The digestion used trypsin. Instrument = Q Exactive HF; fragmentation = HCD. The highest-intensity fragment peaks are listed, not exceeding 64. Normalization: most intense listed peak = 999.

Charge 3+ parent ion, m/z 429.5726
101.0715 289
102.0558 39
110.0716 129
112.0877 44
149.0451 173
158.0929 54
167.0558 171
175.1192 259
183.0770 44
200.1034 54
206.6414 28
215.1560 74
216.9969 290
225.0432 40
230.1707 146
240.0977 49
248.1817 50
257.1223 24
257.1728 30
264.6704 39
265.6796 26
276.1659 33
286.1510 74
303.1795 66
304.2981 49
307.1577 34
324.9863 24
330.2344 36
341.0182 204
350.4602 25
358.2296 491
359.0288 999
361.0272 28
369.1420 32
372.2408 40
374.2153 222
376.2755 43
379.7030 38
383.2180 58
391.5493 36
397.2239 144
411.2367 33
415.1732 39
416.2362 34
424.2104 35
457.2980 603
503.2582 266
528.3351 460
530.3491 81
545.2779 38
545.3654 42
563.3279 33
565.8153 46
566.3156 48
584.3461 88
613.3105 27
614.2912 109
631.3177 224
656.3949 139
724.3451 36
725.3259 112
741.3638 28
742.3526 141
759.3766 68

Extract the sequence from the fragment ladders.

The precursor's neutral mass is 1285.696 Da, given m/z 429.5726 and charge 3+.

y ladder from the C-terminus, baseline water + proton = 19.018:
y1 175.1192: +156.1014 = R
y2 303.1795: +128.0603 = Q
y3 374.2153: +71.0358 = A
y4 503.2582: +129.0429 = E
y5 631.3177: +128.0595 = Q
y6 759.3766: +128.0589 = Q
The gap from the last y ion to the whole peptide (MH+) is 527.33, which corresponds to an unresolved gap

Here is the b series, read from the N-terminus and starting from a proton (1.007):
b1 358.2296: +357.2223 = Q with the terminal +229.16
b2 457.2980: +99.0684 = V
b3 528.3351: +71.0371 = A
b4 656.3949: +128.0598 = Q

The peptide comes out as [TMT6plex]-QVAQQEAQR, calculated mass 1285.694 Da.

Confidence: almost certain
Assigned peaks: [(175.1192, "y1"), (303.1795, "y2"), (374.2153, "y3"), (503.2582, "y4"), (631.3177, "y5"), (759.3766, "y6"), (358.2296, "b1"), (457.2980, "b2"), (528.3351, "b3"), (656.3949, "b4"), (158.0929, "y1-NH3"), (286.1510, "y2-NH3"), (613.3105, "y5-H2O"), (614.2912, "y5-NH3"), (307.1577, "y5-H2O(2+)"), (741.3638, "y6-H2O"), (742.3526, "y6-NH3"), (330.2344, "a1"), (200.1034, "internal AQ"), (101.0715, "immonium Q"), (102.0558, "immonium E"), (112.0877, "immonium R-NH3"), (230.1707, "tag ion")]